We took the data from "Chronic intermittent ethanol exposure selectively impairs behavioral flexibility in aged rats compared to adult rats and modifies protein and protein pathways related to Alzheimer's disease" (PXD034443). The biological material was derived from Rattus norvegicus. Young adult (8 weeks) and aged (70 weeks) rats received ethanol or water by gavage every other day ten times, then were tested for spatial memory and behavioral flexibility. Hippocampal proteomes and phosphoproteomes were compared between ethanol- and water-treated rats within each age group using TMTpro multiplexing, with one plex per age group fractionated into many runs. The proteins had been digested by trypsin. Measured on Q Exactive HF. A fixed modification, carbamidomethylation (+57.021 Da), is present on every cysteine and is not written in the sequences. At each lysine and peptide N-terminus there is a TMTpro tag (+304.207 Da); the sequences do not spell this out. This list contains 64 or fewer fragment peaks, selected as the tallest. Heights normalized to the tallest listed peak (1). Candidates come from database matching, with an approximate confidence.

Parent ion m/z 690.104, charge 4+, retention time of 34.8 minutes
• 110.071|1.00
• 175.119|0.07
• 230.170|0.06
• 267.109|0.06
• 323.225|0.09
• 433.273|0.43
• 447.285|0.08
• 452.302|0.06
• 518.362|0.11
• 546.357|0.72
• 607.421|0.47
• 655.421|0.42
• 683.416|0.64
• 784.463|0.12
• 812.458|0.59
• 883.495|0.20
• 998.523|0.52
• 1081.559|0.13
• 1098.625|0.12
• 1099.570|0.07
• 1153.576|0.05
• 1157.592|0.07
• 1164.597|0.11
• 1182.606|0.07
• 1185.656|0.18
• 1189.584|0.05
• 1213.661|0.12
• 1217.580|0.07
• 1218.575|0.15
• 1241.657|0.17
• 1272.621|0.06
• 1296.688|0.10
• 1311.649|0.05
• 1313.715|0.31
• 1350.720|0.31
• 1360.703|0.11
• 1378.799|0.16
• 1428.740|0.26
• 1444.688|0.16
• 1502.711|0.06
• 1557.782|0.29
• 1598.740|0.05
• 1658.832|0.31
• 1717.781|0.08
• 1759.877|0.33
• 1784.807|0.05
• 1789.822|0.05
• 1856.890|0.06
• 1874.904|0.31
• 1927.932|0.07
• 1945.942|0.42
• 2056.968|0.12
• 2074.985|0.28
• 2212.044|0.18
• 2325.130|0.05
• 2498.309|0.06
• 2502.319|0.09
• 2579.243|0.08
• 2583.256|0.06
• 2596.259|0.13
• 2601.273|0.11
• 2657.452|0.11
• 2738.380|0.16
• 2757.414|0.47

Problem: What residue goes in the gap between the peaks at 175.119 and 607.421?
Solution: The match is lysine (K) with a TMTpro tag: gap 432.302, residue mass 432.302.

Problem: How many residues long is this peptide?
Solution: Number of residues: 19.

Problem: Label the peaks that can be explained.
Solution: 175.119: y1 +R; 607.421: y2 +K; 1098.625: y7; 1185.656: y8 +S; 1313.715: y9 +Q; 1428.740: y10 +D; 1557.782: y11 +E; 1658.832: y12 +T; 1759.877: y13 +T; 1874.904: y14 +D; 1945.942: y15 +A; 2074.985: y16 +E; 2212.044: y17 +H; 2325.130: y18 +I; 433.273: b1 +Q; 546.357: b2 +I; 683.416: b3 +H; 812.458: b4 +E; 883.495: b5 +A; 998.523: b6 +D; 1099.570: b7 +T; 1444.688: b10 +TED; 1296.688: y9-NH3; 1856.890: y14-H2O; 1927.932: y15-H2O; 2056.968: y16-H2O; 1081.559: b7-H2O; 1182.606: b8-H2O; 1311.649: b9-H2O; 518.362: a2; 655.421: a3; 784.463: a4; 267.109: internal HE; 110.071: imm. H

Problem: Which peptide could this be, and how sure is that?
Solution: QIHEADTTEDQSGATFDKR (0.99)

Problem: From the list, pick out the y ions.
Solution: y1, y2, y7, y8, y9, y10, y11, y12, y13, y14, y15, y16, y17 and y18.